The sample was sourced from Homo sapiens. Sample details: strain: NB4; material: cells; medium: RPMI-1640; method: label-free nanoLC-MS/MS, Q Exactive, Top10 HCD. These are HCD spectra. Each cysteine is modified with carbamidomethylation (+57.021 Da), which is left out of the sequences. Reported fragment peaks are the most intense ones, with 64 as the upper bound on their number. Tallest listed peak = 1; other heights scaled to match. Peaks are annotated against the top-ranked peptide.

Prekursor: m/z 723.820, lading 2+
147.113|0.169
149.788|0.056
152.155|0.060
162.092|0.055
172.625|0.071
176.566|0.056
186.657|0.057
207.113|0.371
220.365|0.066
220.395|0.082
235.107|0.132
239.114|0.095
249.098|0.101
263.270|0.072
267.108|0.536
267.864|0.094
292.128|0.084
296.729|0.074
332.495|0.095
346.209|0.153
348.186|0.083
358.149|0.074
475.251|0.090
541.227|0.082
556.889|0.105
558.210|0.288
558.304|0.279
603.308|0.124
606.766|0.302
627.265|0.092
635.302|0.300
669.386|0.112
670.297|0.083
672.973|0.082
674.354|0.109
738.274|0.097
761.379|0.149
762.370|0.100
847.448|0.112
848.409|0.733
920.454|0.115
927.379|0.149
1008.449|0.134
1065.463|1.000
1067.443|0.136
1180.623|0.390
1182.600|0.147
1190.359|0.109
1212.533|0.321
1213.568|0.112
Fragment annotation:
- 147.113: y1
- 346.209: y3
- 475.251: y4
- 603.308: y5
- 674.354: y6
- 761.379: y7
- 848.409: y8
- 1008.449: y9
- 1065.463: y10
- 1212.533: y11
- 606.766: y11^2+
- 235.107: b2
- 207.113: a2
- 292.128: SFG internal
Peptide candidates: {"FSFGCSSAQEAQK": "99%"}
PTMs: only the fixed ones; Elemental formula: C61H91N17O22S; Backbone bonds with an ion: 10 of 12; Protein match: Lysine-specific demethylase 3B (KDM3B, Q7LBC6); Residues: 505-517; Species: Homo sapiens